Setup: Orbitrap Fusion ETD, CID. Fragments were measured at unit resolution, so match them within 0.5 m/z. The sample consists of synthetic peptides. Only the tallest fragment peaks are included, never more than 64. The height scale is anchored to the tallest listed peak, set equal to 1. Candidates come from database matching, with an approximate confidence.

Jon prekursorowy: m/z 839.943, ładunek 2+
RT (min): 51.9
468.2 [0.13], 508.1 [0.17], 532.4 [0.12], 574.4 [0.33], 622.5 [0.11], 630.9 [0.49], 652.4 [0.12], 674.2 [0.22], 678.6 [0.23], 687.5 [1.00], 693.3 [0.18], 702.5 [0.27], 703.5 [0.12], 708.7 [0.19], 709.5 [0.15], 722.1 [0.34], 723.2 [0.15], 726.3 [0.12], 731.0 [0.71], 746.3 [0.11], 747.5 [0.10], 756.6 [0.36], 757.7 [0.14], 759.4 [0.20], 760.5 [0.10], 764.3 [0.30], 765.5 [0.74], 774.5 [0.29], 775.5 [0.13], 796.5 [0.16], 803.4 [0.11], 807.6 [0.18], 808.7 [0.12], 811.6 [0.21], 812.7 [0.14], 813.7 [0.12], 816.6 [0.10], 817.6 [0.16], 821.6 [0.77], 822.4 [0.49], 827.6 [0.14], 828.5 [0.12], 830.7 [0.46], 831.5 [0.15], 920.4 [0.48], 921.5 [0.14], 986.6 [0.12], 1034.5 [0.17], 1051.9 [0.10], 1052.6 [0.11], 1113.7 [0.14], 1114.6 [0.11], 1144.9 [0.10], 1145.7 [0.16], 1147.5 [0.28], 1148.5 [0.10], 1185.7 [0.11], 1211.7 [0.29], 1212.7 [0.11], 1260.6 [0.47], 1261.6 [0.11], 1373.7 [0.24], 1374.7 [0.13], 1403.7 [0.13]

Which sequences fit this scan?
NHSEPQAGVNLLLSSL
Match confidence: near certain

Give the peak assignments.
* 532.4 = y5
* 759.4 = y7 +NL
* 986.6 = y10 +AGV
* 1114.6 = y11 +Q
* 1211.7 = y12 +P
* 468.2 = b4
* 693.3 = b6 +PQ
* 764.3 = b7 +A
* 920.4 = b9 +GV
* 1034.5 = b10 +N
* 1147.5 = b11 +L
* 574.4 = b11^2
* 1260.6 = b12 +L
* 630.9 = b12^2
* 1373.7 = b13 +L
* 687.5 = b13^2
* 731.0 = b14^2 +S
* 746.3 = b7-H2O
* 803.4 = b8-H2O
* 830.7 = p-H2O^2
* 760.5 = y7 M+1
* 921.5 = b9 M+1
* 1148.5 = b11 M+1
* 1212.7 = y12 M+1
* 1261.6 = b12 M+1
* 1374.7 = b13 M+1

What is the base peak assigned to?
The ion b13^2 gives the peak at m/z 687.5; it corresponds to the first 13 residues (NHSEPQAGVNLLL), charge 2+.